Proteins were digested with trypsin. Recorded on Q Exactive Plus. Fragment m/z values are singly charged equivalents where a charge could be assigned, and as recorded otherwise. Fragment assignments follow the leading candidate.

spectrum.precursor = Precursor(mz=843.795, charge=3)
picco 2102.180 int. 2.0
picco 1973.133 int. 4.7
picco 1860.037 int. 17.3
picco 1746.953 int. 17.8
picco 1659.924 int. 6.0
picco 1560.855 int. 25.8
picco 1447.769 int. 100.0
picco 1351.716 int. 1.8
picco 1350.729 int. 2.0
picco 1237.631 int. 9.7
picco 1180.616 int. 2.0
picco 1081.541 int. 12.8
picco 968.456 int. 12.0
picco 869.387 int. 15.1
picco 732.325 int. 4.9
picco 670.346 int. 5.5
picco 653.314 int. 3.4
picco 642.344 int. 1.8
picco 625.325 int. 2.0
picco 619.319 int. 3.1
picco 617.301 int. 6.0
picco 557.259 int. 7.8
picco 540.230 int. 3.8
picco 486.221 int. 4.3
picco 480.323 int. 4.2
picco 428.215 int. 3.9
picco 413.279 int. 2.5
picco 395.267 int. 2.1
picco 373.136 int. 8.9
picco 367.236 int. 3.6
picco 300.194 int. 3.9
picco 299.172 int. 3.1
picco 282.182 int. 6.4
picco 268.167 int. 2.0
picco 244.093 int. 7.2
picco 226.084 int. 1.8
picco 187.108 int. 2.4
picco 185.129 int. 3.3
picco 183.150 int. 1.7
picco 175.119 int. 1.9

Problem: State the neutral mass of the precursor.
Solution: Using (m/z − 1.00728) × 3, the mass is 2528.363 Da.

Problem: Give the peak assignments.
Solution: 175.119 [y1+] | 185.129 [b2+] | 187.108 [int. SV] | 226.084 [int. NE-H2O] | 244.093 [int. NE] | 268.167 [int. PLG] | 282.182 [int. ISV-H2O] | 299.172 [b3+] | 300.194 [int. ISV] | 367.236 [int. PLGV] | 373.136 [int. NEE] | 413.279 [int. IISV] | 428.215 [b4+] | 486.221 [int. LNEE] | 540.230 [b5-NH3+] | 557.259 [b5+] | 617.301 [y5+] | 619.319 [y11++] | 642.344 [a6+] | 653.314 [b6-NH3+] | 670.346 [b6+] | 732.325 [y6+] | 869.387 [y7+] | 968.456 [y8+] | 1081.541 [y9+] | 1180.616 [y10+] | 1237.631 [y11+] | 1447.769 [y13+] | 1560.855 [y14+] | 1659.924 [y15+] | 1746.953 [y16+] | 1860.037 [y17+] | 1973.133 [y18+] | 2102.180 [y19+]

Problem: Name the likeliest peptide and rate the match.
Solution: ALNEEIISVLPLGVLVHDQEANR (0.99)

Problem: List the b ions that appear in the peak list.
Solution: b2, b3, b4, b5 and b6.

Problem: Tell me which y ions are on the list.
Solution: y1, y5, y6, y7, y8, y9, y10, y11, y13, y14, y15, y16, y17, y18 and y19.

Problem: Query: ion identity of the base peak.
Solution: It is y13+ at m/z 1447.769: the last 13 residues (PLGVLVHDQEANR), charge 1+.